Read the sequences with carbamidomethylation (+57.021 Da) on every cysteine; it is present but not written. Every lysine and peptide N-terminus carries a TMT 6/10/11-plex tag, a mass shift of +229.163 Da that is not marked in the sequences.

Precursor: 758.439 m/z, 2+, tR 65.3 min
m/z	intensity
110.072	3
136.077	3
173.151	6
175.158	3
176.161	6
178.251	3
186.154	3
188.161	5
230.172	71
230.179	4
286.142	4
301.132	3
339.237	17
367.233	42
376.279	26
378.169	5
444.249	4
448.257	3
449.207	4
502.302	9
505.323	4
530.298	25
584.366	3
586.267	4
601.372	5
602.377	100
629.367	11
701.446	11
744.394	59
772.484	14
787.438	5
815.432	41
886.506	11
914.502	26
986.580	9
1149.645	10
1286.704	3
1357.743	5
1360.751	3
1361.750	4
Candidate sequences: {"HYVDAVPEK": "99%"}
Modifications: only the fixed ones; Share of listed intensity explained: 90%; Bond coverage: 8 of 8; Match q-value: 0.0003; Protein's organism: Desulfitobacterium hafniense; Neutral mass: 1514.863 Da
Ions assigned: 110.072 H immonium | 136.077 Y immonium | 230.172 intact tag | 286.142 internal VDA | 339.237 a(1) | 367.233 b(1) | 376.279 y(1) | 378.169 internal YVD | 449.207 internal YVDA | 502.302 a(2) | 505.323 y(2) | 530.298 b(2) | 584.366 y(3)-H2O | 601.372 a(3) | 602.377 y(3) | 629.367 b(3) | 701.446 y(4) | 744.394 b(4) | 772.484 y(5) | 787.438 a(5) | 815.432 b(5) | 886.506 a(6) | 914.502 b(6) | 986.580 y(7) | 1149.645 y(8)

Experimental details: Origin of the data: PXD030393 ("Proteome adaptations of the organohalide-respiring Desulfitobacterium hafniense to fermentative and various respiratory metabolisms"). Taxon: Desulfitobacterium hafniense DCB-2. Sample details: strain: DCB-2; material: cells; extract: OFF-Gel peptide fraction; fraction: 05. Digested with trypsin. Spectra were acquired by HCD fragmentation; the instrument was Orbitrap Fusion Lumos.